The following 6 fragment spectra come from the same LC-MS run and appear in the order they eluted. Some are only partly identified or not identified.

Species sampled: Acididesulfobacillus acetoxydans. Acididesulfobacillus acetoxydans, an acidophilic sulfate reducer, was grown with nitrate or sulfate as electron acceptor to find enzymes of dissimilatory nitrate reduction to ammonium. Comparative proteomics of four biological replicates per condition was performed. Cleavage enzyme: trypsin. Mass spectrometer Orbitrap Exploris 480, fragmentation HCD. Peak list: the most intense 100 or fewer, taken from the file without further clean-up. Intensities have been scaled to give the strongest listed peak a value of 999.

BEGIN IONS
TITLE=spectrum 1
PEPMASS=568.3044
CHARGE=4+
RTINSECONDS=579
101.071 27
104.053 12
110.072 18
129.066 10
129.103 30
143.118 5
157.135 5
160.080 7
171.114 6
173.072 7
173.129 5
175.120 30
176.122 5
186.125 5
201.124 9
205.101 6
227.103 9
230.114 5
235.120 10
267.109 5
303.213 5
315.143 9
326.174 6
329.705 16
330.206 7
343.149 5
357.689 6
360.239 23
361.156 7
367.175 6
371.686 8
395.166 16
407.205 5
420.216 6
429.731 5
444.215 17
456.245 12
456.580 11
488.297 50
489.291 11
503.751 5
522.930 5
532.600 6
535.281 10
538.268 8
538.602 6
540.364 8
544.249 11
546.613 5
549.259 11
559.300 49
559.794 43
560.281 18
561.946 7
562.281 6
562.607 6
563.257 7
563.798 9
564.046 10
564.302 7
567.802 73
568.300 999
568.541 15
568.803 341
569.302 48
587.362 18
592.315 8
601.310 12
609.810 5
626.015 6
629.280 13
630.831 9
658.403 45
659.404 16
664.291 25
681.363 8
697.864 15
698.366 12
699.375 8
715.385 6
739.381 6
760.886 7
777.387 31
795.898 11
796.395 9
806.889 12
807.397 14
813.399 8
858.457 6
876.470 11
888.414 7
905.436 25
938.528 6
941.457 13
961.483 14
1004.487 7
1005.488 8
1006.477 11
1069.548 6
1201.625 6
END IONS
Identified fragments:
175.120,y1 +R
303.213,y2 +K
360.239,y3 +G
488.297,y4 +Q
587.362,y5 +V
658.403,y6 +A
329.705,y6^2
876.470,y7 +W(diox)
1201.625,y10 +PEV
601.310,y10^2
938.528,y16^2
626.015,y16^3
129.066,b2 +GA
395.166,b4 +EH
629.280,b6 +PH
315.143,b6^2
371.686,b7^2 +L
813.399,b8 +A
407.205,b8^2
941.457,b9 +Q
1069.548,b10 +K
535.281,b10^2
697.864,b13^2 +PEV
806.889,b14^2 +W(diox)
538.268,b14^3
561.946,b15^3 +A
592.315,y10-18^2
101.071,a2
230.114,a3
367.175,a4
563.798,precursor-18^4
564.046,precursor-17^4
568.300,precursor^4
143.118,AV-28 internal
171.114,AV internal
186.125,GK internal
227.103,PE internal
235.120,HP internal
267.109,EH internal
326.174,PEV internal
110.072,immonium H
176.122,y1 iso1
330.206,y6^2 iso1
538.602,b14^3 iso1
562.281,b15^3 iso1
564.302,precursor-17^4 iso1
659.404,y6 iso1
698.366,b13^2 iso1
807.397,b14^2 iso1
Putative peptide: GAEHPHLAQKPEVW(diox)AVQGKR
Match probability: 90%
Modifications: dioxidation on W14
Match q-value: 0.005
Organism: Acididesulfobacillus acetoxydans

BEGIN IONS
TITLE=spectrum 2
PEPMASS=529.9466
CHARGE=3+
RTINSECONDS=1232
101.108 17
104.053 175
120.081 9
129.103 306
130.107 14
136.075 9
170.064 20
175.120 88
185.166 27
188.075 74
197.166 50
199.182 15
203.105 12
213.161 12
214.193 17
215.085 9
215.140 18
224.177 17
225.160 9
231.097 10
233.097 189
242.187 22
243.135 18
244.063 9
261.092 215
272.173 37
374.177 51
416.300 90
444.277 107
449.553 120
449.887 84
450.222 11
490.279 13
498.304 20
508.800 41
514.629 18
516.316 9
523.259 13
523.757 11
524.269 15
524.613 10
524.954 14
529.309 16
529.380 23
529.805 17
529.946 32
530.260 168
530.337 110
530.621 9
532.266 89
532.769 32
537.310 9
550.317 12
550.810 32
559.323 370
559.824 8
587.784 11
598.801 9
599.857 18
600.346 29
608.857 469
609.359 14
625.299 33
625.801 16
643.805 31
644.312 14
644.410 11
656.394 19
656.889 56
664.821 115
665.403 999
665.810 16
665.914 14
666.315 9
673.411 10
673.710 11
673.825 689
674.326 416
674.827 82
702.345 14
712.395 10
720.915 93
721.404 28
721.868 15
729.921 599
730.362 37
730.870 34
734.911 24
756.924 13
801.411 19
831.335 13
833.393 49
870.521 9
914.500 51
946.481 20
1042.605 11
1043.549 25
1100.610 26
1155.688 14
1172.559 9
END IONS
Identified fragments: -
Putative peptide: not identified

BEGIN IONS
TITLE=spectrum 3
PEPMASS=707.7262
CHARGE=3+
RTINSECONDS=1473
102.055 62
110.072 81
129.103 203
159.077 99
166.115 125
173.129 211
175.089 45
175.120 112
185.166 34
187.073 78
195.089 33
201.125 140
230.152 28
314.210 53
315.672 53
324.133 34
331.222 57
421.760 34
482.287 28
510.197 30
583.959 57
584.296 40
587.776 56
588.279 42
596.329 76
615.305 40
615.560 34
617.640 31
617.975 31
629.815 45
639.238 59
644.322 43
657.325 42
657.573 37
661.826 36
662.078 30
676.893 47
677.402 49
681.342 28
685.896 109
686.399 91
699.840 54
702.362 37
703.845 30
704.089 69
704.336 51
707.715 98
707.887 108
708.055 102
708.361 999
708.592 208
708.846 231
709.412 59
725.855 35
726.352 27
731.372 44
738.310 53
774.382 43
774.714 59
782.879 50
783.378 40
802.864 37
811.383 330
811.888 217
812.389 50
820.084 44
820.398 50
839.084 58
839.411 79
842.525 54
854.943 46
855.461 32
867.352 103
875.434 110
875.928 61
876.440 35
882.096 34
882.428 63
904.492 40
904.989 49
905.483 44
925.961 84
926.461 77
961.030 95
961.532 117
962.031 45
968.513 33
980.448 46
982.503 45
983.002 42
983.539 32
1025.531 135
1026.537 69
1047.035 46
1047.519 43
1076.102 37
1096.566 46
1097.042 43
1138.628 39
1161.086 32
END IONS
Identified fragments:
175.120,y1 +R
482.287,y4 +GLH
596.329,y5 +N
709.412,y6 +L
968.513,y8 +GW(ox)
1025.531,y9 +G
1138.628,y10 +L
854.943,y15^2
904.492,y16^2 +V
961.030,y17^2 +L
201.125,b2 +TV
314.210,b3 +L
173.129,a2
102.055,immonium E
110.072,immonium H
904.989,y16^2 iso1
905.483,y16^2 iso2
961.532,y17^2 iso1
962.031,y17^2 iso2
1026.537,y9 iso1
Putative peptide: TVLVEKNQALGGW(ox)LNGLHR
Match probability: 90%
Modifications: oxidation on W13
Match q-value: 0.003
Organism: Acididesulfobacillus acetoxydans

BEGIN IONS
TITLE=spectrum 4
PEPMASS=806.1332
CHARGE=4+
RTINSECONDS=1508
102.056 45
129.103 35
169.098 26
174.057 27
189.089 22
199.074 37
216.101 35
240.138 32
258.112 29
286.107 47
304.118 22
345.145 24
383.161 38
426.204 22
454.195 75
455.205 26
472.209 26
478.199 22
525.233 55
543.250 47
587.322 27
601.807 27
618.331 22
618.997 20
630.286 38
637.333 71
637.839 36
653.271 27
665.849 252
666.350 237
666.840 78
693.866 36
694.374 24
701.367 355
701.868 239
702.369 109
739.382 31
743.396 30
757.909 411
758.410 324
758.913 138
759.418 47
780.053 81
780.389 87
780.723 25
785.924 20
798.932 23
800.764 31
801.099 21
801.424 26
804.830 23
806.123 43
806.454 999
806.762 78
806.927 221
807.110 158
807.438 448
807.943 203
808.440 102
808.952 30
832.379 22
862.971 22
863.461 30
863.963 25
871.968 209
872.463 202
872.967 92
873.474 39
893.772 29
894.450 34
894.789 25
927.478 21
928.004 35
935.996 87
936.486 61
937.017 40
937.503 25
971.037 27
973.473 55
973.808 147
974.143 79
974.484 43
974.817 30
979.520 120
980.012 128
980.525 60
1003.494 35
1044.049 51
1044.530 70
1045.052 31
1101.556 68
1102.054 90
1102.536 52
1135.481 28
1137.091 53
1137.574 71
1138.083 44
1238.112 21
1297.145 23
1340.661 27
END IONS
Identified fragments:
637.333,y12^2
665.849,y13^2 +G
701.367,y14^2 +A
757.909,y15^2 +L
871.968,y17^2 +EV
935.996,y18^2 +Q
979.520,y19^2 +S
1044.049,y20^2 +E
1101.556,y21^2 +D
1137.091,y22^2 +A
893.772,y25^3 +STW(diox)
973.473,y28^3 +PAA
304.118,b3 +ESS
472.209,b5 +PA
543.250,b6 +A
630.286,b7 +S
1135.481,b11
129.103,y1-18
798.932,y16-17^2
862.971,y17-18^2
863.461,y17-17^2
927.478,y18-17^2
199.074,b2-18
286.107,b3-18
383.161,b4-18
454.195,b5-18
525.233,b6-18
102.056,a1
189.089,a2
169.098,PA internal
216.101,SQ internal
240.138,PAA internal
258.112,QE internal
345.145,ESQ internal
478.199,ASTW(diox) internal
637.839,y12^2 iso1
666.350,y13^2 iso1
701.868,y14^2 iso1
702.369,y14^2 iso2
758.410,y15^2 iso1
758.913,y15^2 iso2
759.418,y15^2 iso3
863.963,y17-17^2 iso1
872.463,y17^2 iso1
872.967,y17^2 iso2
873.474,y17^2 iso3
973.808,y28^3 iso1
974.143,y28^3 iso2
974.484,y28^3 iso3
1102.054,y21^2 iso1
Putative peptide: ESSPAASTW(diox)ADESQEVLAGTGERELGGNGRK
Match probability: 40%
Other possibilities: something unlisted (60%)

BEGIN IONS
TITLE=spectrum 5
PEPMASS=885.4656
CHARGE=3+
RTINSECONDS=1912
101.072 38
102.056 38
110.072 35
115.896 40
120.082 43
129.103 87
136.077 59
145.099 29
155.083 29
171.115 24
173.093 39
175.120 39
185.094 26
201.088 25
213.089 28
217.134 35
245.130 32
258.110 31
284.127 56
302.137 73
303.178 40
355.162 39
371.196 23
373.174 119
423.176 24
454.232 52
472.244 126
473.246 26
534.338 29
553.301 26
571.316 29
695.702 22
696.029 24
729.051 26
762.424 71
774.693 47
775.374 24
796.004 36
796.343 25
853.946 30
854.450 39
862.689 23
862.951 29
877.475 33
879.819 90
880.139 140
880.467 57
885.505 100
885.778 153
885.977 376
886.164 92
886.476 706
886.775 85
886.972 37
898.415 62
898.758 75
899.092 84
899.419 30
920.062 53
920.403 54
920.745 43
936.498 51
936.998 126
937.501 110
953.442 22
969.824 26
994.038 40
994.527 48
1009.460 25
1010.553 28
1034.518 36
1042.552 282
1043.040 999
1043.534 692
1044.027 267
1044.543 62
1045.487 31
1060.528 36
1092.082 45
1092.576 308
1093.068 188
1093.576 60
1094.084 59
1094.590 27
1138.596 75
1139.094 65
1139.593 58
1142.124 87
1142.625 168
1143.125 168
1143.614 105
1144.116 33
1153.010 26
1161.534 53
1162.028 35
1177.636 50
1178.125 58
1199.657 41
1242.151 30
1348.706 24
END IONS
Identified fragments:
175.120,y1 +R
303.178,y2 +Q
936.498,y15^2
1092.082,y18^2 +VPD
173.093,b2 +AT
302.137,b3 +E
373.174,b4 +A
472.244,b5 +V
571.316,b6 +V
854.450,y14-17^2
155.083,b2-18
284.127,b3-18
355.162,b4-18
454.232,b5-18
553.301,b6-18
145.099,a2
371.196,IEQ internal
101.072,immonium Q
102.056,immonium E
120.082,immonium F
473.246,b5 iso1
Putative peptide: ATEAVVPDFW(ox)QSAPLERPVIEQR
Match probability: 35%
Other possibilities: something unlisted (65%)

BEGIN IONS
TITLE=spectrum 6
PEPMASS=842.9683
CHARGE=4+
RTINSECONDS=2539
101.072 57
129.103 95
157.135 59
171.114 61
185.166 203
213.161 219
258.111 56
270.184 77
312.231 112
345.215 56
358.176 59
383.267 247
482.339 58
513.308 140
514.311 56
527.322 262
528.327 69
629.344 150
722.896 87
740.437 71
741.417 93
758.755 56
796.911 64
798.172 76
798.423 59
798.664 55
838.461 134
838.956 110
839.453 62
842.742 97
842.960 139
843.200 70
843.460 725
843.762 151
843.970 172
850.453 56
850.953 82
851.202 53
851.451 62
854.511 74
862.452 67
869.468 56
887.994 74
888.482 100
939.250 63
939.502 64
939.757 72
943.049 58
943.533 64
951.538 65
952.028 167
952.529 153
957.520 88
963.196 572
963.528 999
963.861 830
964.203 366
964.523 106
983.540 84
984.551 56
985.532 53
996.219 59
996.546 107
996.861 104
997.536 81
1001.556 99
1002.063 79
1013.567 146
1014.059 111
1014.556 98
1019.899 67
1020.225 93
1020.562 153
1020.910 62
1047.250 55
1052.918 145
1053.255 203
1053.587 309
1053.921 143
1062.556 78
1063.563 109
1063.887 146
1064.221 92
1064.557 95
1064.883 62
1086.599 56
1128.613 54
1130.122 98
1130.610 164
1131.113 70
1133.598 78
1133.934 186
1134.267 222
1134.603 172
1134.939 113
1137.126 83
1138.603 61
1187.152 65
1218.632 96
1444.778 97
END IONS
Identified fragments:
345.215,y3 +PTK
513.308,y5 +PA
741.417,y7 +EV
854.511,y8 +I
983.540,y9 +E
952.028,b18^2
1137.126,b22^2
129.103,y1-18
1063.563,y20-17^2
943.049,b18-18^2
943.533,b18-17^2
1128.613,b22-17^2
101.072,a1
838.461,precursor-18^4
842.960,precursor^4
514.311,y5 iso1
952.529,b18^2 iso1
984.551,y9 iso1
Putative peptide: QGN(deam)KLVLTVGKSHPVELTPSEGIEIEVPAPTK
Match probability: 75%
Other possibilities: Q(deam)GNKLVLTVGKSHPVELTPSEGIEIEVPAPTK (5%); something unlisted (20%)